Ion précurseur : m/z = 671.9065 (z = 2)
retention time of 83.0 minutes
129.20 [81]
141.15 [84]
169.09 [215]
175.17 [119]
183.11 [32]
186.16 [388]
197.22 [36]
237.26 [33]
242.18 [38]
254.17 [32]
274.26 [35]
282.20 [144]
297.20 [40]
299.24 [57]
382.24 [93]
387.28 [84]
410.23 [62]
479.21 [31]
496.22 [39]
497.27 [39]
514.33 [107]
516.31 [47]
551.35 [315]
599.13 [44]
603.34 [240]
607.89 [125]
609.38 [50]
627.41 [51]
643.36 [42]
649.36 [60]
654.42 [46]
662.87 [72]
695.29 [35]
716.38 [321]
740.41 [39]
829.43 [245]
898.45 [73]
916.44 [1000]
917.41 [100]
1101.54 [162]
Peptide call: GALK(+57.02)SILSELVR
Estimated probability: 90%
Not ruled out: none
Modified residues: carbamidomethylation on K4; Elemental formula: C59H107N17O18; Calculated monoisotopic mass: 1341.7980 Da; Matched intensity: 72%; Neutral mass: 1341.798 Da
Fragment assignments: 129.20 -> b2+, 175.17 -> y1+, 242.18 -> b3+, 274.26 -> y2+, 387.28 -> y3+, 410.23 -> b4-NH3+, 496.22 -> b5-H2O+, 497.27 -> b5-NH3+, 514.33 -> b5+, 516.31 -> y4+, 551.35 -> y9++, 603.34 -> y5+, 607.89 -> y10++, 609.38 -> b6-H2O+, 627.41 -> b6+, 643.36 -> y11++, 662.87 -> precursor-H2O++, 716.38 -> y6+, 740.41 -> b7+, 829.43 -> y7+, 898.45 -> y8-H2O+, 916.44 -> y8+, 917.41 -> y8+ 13C, 1101.54 -> y9+

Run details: Biological source: Salmonella phage SPN3US. Conditions of this sample: material: cells; medium: M9CA medium with glucose. The protease here was trypsin. Measurements were performed with Orbitrap Fusion Lumos as the instrument. The fragment scans are low resolution (about ±0.5 m/z).